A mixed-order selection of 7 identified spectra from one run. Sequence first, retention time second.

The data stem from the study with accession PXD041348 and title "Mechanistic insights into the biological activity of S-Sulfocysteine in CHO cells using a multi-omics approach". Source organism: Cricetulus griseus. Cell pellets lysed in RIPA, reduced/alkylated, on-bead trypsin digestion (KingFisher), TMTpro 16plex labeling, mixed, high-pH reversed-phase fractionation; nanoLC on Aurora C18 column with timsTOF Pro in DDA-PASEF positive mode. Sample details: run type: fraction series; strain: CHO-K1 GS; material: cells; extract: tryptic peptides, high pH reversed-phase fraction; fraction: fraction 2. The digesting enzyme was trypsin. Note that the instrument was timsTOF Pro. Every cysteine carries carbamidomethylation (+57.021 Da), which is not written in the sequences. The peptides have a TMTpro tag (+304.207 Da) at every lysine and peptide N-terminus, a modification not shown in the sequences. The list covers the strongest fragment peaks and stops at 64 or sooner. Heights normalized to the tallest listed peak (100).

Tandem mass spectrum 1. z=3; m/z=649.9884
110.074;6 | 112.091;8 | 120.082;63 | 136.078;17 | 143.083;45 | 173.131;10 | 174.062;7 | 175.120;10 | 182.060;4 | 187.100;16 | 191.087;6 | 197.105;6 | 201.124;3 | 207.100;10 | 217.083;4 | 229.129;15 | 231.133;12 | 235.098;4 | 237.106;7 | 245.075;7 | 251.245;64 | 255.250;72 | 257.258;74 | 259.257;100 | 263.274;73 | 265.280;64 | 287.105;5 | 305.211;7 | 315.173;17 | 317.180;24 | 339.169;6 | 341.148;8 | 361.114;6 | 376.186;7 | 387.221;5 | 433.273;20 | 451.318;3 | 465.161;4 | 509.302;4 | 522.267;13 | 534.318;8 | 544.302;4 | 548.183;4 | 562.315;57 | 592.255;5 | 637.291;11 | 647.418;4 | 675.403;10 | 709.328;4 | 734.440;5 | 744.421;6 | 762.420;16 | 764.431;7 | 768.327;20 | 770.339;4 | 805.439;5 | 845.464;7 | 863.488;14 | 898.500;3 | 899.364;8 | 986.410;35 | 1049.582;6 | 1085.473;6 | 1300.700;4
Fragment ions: 175.12: y1 +R | 522.27: y4 +EFA | 637.29: y5 +D | 768.33: y6 +M | 899.36: y7 +M | 986.41: y8 +S | 1085.47: y9 +V | 433.27: b1 +Q | 562.32: b2 +E | 675.40: b3 +L | 762.42: b4 +S | 863.49: b5 +T | 1049.58: b7 +VS | 229.13: y2-NH3 | 544.30: b2-H2O | 744.42: b4-H2O | 845.46: b5-H2O | 534.32: a2 | 734.44: a4 | 120.08: imm(F)
Top candidate: QELSTVSMMDEFAR
Match confidence: 99%
Alternatives: none
Retention time: 129.5 min

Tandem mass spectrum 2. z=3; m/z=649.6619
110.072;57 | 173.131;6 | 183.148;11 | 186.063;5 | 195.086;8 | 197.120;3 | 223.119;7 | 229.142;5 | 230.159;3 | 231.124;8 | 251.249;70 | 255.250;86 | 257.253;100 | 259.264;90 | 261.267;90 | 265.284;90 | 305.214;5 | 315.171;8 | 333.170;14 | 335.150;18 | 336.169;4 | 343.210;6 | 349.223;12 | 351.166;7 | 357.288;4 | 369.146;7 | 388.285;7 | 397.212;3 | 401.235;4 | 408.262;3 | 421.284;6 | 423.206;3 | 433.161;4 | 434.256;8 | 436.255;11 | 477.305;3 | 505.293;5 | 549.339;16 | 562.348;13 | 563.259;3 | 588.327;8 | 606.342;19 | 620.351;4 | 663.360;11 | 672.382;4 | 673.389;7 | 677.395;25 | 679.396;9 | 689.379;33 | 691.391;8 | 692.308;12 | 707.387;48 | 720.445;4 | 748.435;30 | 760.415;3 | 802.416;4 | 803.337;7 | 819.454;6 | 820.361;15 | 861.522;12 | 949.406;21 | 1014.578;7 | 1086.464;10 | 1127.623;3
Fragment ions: 335.15: y2 +CR | 563.26: y4 +ID | 692.31: y5 +E | 820.36: y6 +Q | 949.41: y7 +E | 1086.46: y8 +H | 436.26: b1 +M | 549.34: b2 +L | 677.40: b3 +Q | 748.44: b4 +A | 861.52: b5 +L | 1127.62: b7 +HE | 803.34: y6-NH3 | 408.26: a1 | 720.45: a4 | 110.07: imm(H) | 305.21: whole tag
Top candidate: MLQALHEQEIDCR
Match confidence: 99%
Alternatives: none
Retention time: 94.5 min

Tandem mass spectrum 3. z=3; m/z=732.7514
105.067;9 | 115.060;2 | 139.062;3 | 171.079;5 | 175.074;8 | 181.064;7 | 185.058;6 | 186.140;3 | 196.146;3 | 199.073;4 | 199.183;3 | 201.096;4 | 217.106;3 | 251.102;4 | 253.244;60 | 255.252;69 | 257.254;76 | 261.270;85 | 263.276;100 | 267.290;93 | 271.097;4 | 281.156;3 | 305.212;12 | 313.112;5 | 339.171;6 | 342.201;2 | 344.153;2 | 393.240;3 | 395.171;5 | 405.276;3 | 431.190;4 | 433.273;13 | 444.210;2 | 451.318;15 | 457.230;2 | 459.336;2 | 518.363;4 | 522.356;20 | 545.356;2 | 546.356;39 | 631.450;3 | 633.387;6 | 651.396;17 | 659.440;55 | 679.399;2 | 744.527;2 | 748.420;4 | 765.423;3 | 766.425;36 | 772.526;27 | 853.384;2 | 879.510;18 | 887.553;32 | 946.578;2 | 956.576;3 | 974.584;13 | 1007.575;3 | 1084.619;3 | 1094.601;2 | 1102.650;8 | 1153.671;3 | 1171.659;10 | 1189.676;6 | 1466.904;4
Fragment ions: 451.32: y1 +K | 522.36: y2 +A | 651.40: y3 +E | 766.43: y4 +D | 879.51: y5 +L | 1007.58: y6 +Q | 1094.60: y7 +S | 433.27: b1 +Q | 546.36: b2 +L | 659.44: b3 +L | 772.53: b4 +L | 887.55: b5 +D | 974.58: b6 +S | 1102.65: b7 +Q | 1189.68: b8 +S | 633.39: y3-H2O | 748.42: y4-H2O | 956.58: b6-H2O | 1171.66: b8-H2O | 405.28: a1 | 518.36: a2 | 631.45: a3 | 744.53: a4 | 342.20: internal-LLD | 431.19: internal-SQSQ | 444.21: internal-LDSQ | 305.21: whole tag
Top candidate: QLLLDSQSQLDEAK
Match confidence: 99%
Alternatives: none
Retention time: 116.7 min

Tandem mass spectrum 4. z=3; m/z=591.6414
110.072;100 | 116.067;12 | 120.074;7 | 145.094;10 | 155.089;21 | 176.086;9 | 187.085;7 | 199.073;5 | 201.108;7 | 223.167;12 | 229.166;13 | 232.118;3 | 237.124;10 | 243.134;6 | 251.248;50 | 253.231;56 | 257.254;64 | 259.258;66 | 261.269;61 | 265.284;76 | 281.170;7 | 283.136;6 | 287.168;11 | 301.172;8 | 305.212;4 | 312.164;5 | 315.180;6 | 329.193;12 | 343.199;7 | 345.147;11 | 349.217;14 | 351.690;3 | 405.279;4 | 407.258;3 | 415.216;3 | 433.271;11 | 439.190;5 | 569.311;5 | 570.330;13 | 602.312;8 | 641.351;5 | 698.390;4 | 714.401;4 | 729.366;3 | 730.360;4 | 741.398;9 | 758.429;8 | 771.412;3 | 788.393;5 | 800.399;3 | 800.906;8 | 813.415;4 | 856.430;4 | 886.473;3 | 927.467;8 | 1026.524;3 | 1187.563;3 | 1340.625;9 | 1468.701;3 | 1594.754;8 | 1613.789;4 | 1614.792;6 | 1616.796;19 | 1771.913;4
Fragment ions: 329.19: y3 +PGR | 758.43: y7 | 1340.63: y12 | 433.27: b1 +Q | 570.33: b2 +H | 730.36: b3 +C | 415.22: b4^2+ +V | 1187.56: b8 | 312.16: y3-NH3 | 569.31: y5-NH3 | 741.40: y7-NH3 | 856.43: y8-NH3 | 927.47: y9-NH3 | 1026.52: y10-NH3 | 405.28: a1 | 110.07: imm(H) | 305.21: whole tag
Top candidate: QHCVADTATRPGR
Match confidence: 99%
Alternatives: none
Retention time: 26.1 min

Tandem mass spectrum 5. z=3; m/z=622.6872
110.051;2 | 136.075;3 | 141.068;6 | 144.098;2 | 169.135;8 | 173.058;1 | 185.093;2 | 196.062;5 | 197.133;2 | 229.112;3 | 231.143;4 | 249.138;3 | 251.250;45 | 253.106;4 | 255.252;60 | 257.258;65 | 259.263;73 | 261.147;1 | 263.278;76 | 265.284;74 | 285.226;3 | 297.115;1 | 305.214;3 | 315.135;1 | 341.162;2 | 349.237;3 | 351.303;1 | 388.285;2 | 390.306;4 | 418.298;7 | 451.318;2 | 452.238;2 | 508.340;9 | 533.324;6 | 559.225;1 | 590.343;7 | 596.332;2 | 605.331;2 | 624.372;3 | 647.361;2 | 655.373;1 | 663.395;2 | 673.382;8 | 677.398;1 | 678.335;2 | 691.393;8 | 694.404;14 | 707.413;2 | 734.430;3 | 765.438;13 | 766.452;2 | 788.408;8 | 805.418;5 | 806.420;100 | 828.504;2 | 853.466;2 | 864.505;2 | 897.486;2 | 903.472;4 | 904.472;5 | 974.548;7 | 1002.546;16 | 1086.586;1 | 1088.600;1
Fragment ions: 451.32: y1 +K | 508.34: y2 +G | 694.40: y4 +AD | 765.44: y5 +A | 864.51: y6 +V | 418.30: b1 +L | 533.32: b2 +D | 590.34: b3 +G | 691.39: b4 +T | 806.42: b5 +D | 903.47: b6 +P | 1002.55: b7 +V | 673.38: b4-H2O | 788.41: b5-H2O | 390.31: a1 | 663.40: a4 | 974.55: a7 | 305.21: whole tag
Top candidate: LDGTDPVVAADGK
Match confidence: 99%
Alternatives: none
Retention time: 100.8 min

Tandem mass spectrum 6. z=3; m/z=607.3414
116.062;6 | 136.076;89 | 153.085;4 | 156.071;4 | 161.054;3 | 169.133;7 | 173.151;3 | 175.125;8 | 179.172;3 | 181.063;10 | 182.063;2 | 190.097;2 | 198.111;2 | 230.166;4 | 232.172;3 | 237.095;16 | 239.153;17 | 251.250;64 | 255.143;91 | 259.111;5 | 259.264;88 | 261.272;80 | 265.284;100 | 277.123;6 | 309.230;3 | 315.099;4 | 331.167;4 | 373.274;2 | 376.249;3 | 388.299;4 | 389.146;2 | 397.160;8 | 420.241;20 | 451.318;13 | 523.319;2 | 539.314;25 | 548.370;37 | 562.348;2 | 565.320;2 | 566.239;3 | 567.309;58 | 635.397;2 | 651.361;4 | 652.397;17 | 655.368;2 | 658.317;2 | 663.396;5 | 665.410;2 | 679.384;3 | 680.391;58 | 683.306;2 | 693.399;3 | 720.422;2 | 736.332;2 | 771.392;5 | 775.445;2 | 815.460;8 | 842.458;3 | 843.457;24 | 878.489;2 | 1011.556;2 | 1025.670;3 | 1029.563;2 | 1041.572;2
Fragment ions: 451.32: y1 +K | 548.37: y2 +P | 663.40: y3 +D | 878.49: y5 +SQ | 420.24: b1 +D | 567.31: b2 +F | 680.39: b3 +I | 843.46: b4 +Y | 1029.56: b6 +VS | 1011.56: b6-H2O | 539.31: a2 | 652.40: a3 | 815.46: a4 | 136.08: imm(Y)
Top candidate: DFIYVSQDPK
Match confidence: 99%
Alternatives: none
Retention time: 108.7 min

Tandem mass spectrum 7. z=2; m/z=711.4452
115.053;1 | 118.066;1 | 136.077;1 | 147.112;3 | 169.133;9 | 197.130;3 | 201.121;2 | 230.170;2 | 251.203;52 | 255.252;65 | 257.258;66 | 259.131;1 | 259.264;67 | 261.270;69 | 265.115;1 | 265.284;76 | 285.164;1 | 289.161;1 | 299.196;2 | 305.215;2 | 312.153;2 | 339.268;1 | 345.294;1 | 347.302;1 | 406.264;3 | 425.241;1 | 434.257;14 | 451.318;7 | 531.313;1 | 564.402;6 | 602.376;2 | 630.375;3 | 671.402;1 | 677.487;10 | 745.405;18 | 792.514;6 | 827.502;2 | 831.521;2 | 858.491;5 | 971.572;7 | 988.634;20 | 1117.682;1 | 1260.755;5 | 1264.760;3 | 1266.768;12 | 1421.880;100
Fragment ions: 451.32: y1 +K | 564.40: y2 +I | 677.49: y3 +I | 792.51: y4 +D | 988.63: y6 +PV | 434.26: b1 +E | 531.31: b2 +P | 630.38: b3 +V | 745.41: b4 +D | 858.49: b5 +I | 971.57: b6 +I | 406.26: a1 | 1421.88: prec | 305.22: whole tag
Top candidate: EPVDIIK
Match confidence: 99%
Alternatives: none
Retention time: 103.0 min